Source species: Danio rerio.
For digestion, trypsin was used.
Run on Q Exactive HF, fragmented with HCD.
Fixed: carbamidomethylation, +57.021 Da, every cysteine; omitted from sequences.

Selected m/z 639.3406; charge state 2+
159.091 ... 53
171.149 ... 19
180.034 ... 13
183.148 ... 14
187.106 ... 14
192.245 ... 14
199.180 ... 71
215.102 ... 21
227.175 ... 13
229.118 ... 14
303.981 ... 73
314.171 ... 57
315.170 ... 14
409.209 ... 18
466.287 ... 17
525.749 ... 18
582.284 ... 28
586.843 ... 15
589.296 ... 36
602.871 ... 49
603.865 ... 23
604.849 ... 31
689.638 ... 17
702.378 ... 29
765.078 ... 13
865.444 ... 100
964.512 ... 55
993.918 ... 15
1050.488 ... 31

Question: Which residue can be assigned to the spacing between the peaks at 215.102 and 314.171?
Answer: Observed 99.069, residue mass 99.068, matched to valine (V).

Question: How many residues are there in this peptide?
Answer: Residues: 11.

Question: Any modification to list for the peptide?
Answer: Nope.

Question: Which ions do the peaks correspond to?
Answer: y7 = 865.44, b3 = 314.17, y8 = 964.51, y5 = 589.30, y6 = 702.38, b2 = 215.10, a2 = 187.11

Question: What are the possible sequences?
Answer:
  VDVVYIDIADR, probability 0.99

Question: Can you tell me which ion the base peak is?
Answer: The peak at m/z 865.444 is assigned to y7, which represents the last 7 residues (YIDIADR), charge 1+.

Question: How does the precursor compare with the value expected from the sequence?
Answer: Referenced to the computed m/z of 639.3404, the error is +0.3 ppm.

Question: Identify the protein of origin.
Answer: Phosphatidylinositol transfer protein alpha isoform (pitpnab, A0A8M1RHH5), residues 135 to 145.